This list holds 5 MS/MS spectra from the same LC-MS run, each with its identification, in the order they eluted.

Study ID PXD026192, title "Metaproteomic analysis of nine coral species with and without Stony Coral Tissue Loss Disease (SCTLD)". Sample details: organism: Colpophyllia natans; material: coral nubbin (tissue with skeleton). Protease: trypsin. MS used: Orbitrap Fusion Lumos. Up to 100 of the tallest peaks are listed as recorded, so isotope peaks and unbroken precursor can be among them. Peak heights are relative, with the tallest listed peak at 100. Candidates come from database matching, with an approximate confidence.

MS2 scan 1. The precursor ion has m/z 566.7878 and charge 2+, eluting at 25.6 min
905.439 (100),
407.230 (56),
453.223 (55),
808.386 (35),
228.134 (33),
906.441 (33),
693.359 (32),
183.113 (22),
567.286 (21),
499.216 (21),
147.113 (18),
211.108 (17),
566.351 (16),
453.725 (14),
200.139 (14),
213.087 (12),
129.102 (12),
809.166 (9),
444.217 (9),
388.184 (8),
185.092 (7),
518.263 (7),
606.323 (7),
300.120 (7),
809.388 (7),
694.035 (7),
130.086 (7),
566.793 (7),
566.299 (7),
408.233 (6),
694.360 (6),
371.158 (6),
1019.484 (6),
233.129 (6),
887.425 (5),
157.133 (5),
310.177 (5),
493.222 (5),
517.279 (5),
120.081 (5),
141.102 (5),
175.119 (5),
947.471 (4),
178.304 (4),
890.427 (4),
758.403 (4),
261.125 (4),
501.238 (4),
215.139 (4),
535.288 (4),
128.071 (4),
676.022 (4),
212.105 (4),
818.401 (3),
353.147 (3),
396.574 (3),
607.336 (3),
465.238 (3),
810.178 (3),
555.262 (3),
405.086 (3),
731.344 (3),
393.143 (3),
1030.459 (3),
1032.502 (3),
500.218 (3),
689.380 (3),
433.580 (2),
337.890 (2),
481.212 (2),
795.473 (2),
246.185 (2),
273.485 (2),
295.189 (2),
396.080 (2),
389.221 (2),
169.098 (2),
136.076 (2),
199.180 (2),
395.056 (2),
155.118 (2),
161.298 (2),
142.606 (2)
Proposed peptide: INPDSAQPYK, 99%
Calculated mass: 1131.5560 Da | Precursor neutral mass: 1131.561 Da | Order taken from the database: none
Peak identities: y1 at 147.113, y2 at 310.177, y3 at 407.230, y4 at 535.288, y5 at 606.323, y6 at 693.359, y7 at 808.386, y8 at 905.439, y8^2 at 453.223, y9 at 1019.484, b2 at 228.134, y1-H2O at 129.102, y1-NH3 at 130.086, y3-H2O at 389.221, y4-H2O at 517.279, y4-NH3 at 518.263, y8-H2O at 887.425, y8-H2O^2 at 444.217, y9-H2O^2 at 501.238, b2-NH3 at 211.108, a2 at 200.139, int. PD-CO at 185.092, int. NP at 212.105, int. PD at 213.087, int. PY-CO at 233.129, int. PY at 261.125, int. PDS at 300.120, int. PDSA at 371.158, int. PDSAQ at 499.216, imm. Y at 136.076, y3 iso1 at 408.233, y8^2 iso1 at 453.725, int. PDSAQ iso1 at 500.218, y6 iso1 at 694.360, y7 iso1 at 809.388, y8 iso1 at 906.441

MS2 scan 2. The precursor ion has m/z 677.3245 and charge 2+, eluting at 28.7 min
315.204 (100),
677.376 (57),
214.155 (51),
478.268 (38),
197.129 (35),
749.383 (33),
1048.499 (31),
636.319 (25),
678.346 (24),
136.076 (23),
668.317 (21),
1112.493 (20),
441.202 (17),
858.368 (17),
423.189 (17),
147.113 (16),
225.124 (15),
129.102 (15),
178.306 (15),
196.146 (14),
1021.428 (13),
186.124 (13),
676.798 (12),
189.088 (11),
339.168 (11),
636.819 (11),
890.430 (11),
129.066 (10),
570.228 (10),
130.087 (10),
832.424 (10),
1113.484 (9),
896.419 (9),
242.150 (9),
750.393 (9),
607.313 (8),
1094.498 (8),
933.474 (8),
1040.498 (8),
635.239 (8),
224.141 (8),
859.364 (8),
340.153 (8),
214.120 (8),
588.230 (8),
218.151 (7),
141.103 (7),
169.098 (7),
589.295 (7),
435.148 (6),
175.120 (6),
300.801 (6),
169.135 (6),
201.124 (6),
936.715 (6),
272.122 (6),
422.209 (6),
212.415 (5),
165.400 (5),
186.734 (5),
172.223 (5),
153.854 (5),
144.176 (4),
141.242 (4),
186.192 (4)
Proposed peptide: QIDTM[Oxidation]AAEYPAK, 99%
Calculated mass: 1352.6282 Da | Precursor neutral mass: 1352.634 Da | Order taken from the database: Q1-I2, D3-T4
Peak identities: y1 at 147.113, y2 at 218.151, y3 at 315.204, y4 at 478.268, y5 at 607.313, y7 at 749.383, y8 at 896.419, y10 at 1112.493, b2 at 242.150, y1-H2O at 129.102, y1-NH3 at 130.087, y2-NH3 at 201.124, y5-H2O at 589.295, y8-CH4SO at 832.424, y9-CH4SO at 933.474, y10-CH4SO at 1048.499, b2-H2O at 224.141, b2-NH3 at 225.124, b3-H2O at 339.168, b3-NH3 at 340.153, b4-NH3 at 441.202, b5-NH3 at 588.230, b8-H2O at 858.368, b9-H2O at 1021.428, a2 at 214.155, prec-H2O^2 at 668.317, int. PA-CO at 141.103, int. PA at 169.098, imm. Y at 136.076, y7 iso1 at 750.393, b8-H2O iso1 at 859.364

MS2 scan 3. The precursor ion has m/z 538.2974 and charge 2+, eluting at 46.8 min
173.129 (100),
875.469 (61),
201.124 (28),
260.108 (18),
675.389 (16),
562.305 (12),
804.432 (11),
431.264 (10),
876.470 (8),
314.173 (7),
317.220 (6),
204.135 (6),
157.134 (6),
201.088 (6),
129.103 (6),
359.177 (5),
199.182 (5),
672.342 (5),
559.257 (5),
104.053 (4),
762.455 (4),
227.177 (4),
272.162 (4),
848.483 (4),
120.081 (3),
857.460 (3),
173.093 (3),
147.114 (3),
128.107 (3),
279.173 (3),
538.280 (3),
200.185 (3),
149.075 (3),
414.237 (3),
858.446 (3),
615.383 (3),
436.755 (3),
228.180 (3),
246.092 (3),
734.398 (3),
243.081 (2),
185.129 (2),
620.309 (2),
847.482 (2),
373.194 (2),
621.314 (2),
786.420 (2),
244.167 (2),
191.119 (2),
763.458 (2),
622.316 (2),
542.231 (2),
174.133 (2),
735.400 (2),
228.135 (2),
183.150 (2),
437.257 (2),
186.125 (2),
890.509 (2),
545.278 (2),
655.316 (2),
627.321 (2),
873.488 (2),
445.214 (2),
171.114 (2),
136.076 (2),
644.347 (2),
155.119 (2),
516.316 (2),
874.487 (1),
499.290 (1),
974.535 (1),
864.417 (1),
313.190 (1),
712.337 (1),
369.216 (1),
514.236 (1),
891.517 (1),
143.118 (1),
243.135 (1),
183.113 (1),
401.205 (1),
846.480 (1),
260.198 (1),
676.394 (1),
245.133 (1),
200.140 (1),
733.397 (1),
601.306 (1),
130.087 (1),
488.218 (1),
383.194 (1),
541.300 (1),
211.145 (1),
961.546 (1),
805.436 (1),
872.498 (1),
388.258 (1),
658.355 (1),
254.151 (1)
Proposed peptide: TVAELMNIGK, 99%
Calculated mass: 1074.5743 Da | Precursor neutral mass: 1074.580 Da | Order taken from the database: none
Peak identities: y1 at 147.114, y2 at 204.135, y3 at 317.220, y4 at 431.264, y5 at 562.305, y6 at 675.389, y7 at 804.432, y8 at 875.469, y9 at 974.535, b2 at 201.124, b3 at 272.162, b4 at 401.205, y1-H2O at 129.103, y1-NH3 at 130.087, y2-H2O at 186.125, y4-NH3 at 414.237, y5-NH3 at 545.278, y7-H2O at 786.420, y8-H2O at 857.460, y8-NH3 at 858.446, b2-H2O at 183.113, b3-H2O at 254.151, b4-H2O at 383.194, b6-H2O at 627.321, a2 at 173.129, a3 at 244.167, int. VA-CO at 143.118, int. VA at 171.114, int. AE-CO at 173.093, int. NI-CO at 200.140, int. AE at 201.088, int. NI at 228.135, int. EL at 243.135, int. LM at 245.133, int. MN at 246.092, int. AEL at 314.173, int. LMN at 359.177, int. AELM at 445.214, int. ELMN at 488.218, imm. M at 104.053, a2 iso1 at 174.133, y6 iso1 at 676.394, y7 iso1 at 805.436, y8 iso1 at 876.470

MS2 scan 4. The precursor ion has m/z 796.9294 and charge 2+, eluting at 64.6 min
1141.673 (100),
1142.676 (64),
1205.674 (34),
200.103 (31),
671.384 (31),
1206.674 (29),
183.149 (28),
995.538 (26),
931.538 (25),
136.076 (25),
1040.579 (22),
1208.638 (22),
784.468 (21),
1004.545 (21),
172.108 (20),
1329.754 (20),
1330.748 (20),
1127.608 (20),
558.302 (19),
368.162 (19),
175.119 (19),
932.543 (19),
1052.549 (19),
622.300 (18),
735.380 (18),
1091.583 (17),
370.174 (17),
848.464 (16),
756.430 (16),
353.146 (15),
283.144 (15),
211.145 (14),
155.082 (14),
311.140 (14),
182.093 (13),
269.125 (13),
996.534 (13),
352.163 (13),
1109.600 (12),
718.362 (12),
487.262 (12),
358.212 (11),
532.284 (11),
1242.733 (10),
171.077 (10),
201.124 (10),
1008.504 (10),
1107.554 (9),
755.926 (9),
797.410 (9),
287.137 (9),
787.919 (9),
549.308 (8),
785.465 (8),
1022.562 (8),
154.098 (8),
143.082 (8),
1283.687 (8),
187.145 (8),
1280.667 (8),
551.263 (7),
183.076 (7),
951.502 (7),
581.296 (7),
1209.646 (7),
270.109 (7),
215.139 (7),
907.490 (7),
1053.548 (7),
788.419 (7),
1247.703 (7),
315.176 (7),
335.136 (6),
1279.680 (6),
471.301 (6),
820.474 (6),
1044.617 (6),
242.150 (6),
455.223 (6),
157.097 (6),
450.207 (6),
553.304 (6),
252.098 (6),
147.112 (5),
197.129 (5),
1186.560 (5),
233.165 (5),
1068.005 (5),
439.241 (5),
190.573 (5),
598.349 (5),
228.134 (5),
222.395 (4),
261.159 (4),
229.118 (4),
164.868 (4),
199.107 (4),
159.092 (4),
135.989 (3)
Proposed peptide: QASTPIFLLATAGM[Oxidation]R, 99%
Calculated mass: 1591.8392 Da | Precursor neutral mass: 1591.844 Da | Order taken from the database: Q1-A2, P5-I6, A12-M14
Peak identities: y1 at 175.119, y4 at 450.207, y5 at 551.263, y6 at 622.300, y7 at 735.380, y8 at 848.464, y9 at 995.538, y11 at 1205.674, b2 at 200.103, b3 at 287.137, y3-CH4SO at 315.176, y5-CH4SO at 487.262, y6-CH4SO at 558.302, y7-CH4SO at 671.384, y7-NH3 at 718.362, y8-CH4SO at 784.468, y9-CH4SO at 931.538, y10-CH4SO at 1044.617, y10-NH3 at 1091.583, y11-CH4SO at 1141.673, y13-CH4SO at 1329.754, b2-H2O at 182.093, b2-NH3 at 183.076, b3-H2O at 269.125, b3-NH3 at 270.109, b4-H2O at 370.174, b6-NH3 at 581.296, a2 at 172.108, prec-H2O^2 at 787.919, int. PIF at 358.212, int. PIFL at 471.301, y8-CH4SO iso1 at 785.465, prec-H2O^2 iso1 at 788.419, y9-CH4SO iso1 at 932.543, y9 iso1 at 996.534, y11-CH4SO iso1 at 1142.676, y11 iso1 at 1206.674, y13-CH4SO iso1 at 1330.748

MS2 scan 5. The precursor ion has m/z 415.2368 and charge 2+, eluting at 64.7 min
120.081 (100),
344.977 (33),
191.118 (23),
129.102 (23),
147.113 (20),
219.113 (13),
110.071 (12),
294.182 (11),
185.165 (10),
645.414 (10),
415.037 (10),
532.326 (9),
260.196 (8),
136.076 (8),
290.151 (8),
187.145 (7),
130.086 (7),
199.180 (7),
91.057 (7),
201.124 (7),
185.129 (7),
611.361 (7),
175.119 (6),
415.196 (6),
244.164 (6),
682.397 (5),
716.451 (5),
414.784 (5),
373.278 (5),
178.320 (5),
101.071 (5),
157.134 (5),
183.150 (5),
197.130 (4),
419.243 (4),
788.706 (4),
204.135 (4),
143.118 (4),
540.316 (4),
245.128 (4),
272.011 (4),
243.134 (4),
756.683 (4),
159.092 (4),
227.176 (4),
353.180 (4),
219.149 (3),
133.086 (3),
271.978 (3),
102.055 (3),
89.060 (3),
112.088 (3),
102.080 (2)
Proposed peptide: FAAFVFK, 95%
Calculated mass: 828.4534 Da | Precursor neutral mass: 828.459 Da | Order taken from the database: F4-V5
Peak identities: y1 at 147.113, y2 at 294.182, y4 at 540.316, y5 at 611.361, y6 at 682.397, b2 at 219.113, b3 at 290.151, y1-H2O at 129.102, y1-NH3 at 130.086, a2 at 191.118, imm. F at 120.081